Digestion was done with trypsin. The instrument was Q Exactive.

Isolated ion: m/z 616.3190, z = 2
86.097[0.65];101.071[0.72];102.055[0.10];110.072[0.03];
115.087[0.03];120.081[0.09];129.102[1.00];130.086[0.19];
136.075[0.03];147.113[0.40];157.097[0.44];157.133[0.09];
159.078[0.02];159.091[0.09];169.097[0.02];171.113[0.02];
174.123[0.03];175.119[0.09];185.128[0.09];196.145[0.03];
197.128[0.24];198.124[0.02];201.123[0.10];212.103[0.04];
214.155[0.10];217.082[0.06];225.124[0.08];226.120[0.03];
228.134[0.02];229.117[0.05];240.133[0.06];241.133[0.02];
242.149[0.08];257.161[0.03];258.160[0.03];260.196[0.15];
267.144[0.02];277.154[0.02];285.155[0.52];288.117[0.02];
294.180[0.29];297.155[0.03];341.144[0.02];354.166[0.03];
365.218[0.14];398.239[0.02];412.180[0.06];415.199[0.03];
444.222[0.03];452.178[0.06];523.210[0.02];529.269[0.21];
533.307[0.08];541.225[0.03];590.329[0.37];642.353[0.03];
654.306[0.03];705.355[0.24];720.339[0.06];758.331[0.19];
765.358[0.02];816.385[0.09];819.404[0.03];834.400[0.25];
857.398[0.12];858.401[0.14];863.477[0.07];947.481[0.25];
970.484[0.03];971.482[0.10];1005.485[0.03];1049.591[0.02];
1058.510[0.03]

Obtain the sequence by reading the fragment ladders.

The neutral mass calculated from the precursor m/z 616.3190 and charge 2+ is 1230.623 Da.

Reading the y ions from the C-terminus, with water plus a proton (19.018) as the start:
y1 147.113: +128.095 = K
y2 294.180: +147.067 = F
y3 365.218: +71.038 = A
y5 533.307: +168.089 = a gap, perhaps A + P
y6 590.329: +57.022 = G
y7 705.355: +115.026 = D
y8 834.400: +129.045 = E
y9 947.481: +113.081 = L/I
Delta (MH+ - last y): 284.15 = a gap, perhaps Q + R

b ions, from the N-terminus, starting at a proton (1.007):
b? 157.097: +156.090 = a gap, perhaps R, or G + V
b? 285.155: +128.058 = Q
b? 398.239: +113.084 = L/I

Putting the steps together: {156.090}QLEDG{168.089}AFK. This is not a full sequence. Leu and Ile weigh the same, so both are written L.

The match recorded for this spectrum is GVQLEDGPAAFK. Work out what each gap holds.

156.090: GV, 156.090 by calculation
168.089: PA, 168.090 by calculation
Peptide mass: 1230.624 Da (calculated).

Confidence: 0.99
Peak assignments:
y1	147.113
y2	294.180
y3	365.218
y5	533.307
y6	590.329
y7	705.355
y8	834.400
y9	947.481
b2	157.097
b3	285.155
b4	398.239
y1-NH3	130.086
y2-NH3	277.154
y8-H2O	816.385
y10-NH3	1058.510
y10-H2O 2+	529.269
b3-H2O	267.144
a2	129.102
a3	257.161
int. PA	169.097
int. QL-CO	214.155
int. GPA	226.120
int. VQ	228.134
int. PAA	240.133
int. QL	242.149
int. GPAA	297.155
int. DGPA	341.144
imm L/I	86.097
imm Q	101.071
imm E	102.055
imm F	120.081
Likely co-fragmented peptide: VEWVEVDTEK, 2+, precursor 617.31. Ions: b2 229.117, b3 415.199, y6 720.339, y7 819.404, b7 857.398, y8 1005.485